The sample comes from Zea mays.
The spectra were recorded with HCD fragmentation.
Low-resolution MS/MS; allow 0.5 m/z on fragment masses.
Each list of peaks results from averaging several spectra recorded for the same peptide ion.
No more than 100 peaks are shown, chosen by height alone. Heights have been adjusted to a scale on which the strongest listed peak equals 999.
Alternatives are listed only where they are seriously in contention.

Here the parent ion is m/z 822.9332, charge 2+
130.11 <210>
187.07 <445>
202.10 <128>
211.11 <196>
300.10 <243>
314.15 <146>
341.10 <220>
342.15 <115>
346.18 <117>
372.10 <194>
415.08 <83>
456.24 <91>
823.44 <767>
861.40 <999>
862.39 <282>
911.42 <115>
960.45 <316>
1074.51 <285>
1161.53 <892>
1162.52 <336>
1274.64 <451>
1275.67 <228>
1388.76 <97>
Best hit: AWLLSNVLPNESSSK [fairly confident, 90%]
Bonds covered: 5 of 14
Peak labels:
| m/z | ion |
|---|---|
| 861.40 | y(8) |
| 960.45 | y(9) +V |
| 1074.51 | y(10) +N |
| 1161.53 | y(11) +S |
| 1274.64 | y(12) +L |
| 130.11 | y(1)-NH3 |
| 456.24 | a(4) |
| 862.39 | y(8) M+1 |
| 1162.52 | y(11) M+1 |
| 1275.67 | y(12) M+1 |